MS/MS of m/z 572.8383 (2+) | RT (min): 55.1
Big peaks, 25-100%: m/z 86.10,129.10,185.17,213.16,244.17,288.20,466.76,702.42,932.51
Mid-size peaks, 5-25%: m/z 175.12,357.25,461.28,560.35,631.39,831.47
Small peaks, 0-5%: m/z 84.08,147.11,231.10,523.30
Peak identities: {"84.08": "imm. K-NH3", "86.10": "imm. L/I", "175.12": "y1+", "185.17": "a2+", "213.16": "b2+", "231.10": "internal-TE", "461.28": "y4+", "466.76": "y9++", "523.30": "y10++", "560.35": "y5+", "631.39": "y6+", "702.42": "y7+", "831.47": "y8+", "932.51": "y9+"}
What it could be: {"VLTEAAVTGKR": "99%"}
Mods: none | Monoisotopic mass: 1143.6612 Da | Explained intensity: 66% | Bonds covered: 8 of 10 | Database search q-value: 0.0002 | From protein: DNA-directed RNA polymerase subunit beta' (rpoC, Q88QP1) | Location: 1331-1341 | Taxon: Pseudomonas putida | Observed mass: 1143.662 Da

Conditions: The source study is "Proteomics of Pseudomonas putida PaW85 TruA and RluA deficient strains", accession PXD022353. The sample was taken from Pseudomonas putida KT2440. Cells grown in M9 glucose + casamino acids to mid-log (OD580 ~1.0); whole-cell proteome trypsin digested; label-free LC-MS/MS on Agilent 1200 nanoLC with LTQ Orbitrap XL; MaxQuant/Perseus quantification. Sample conditions: strain: PaW85 (KT2440 isogenic); material: whole cells; genotype: truA deletion; medium: M9 glucose + casamino acids; time: mid-log phase. Proteolysis: trypsin. Data were collected on LTQ Orbitrap XL.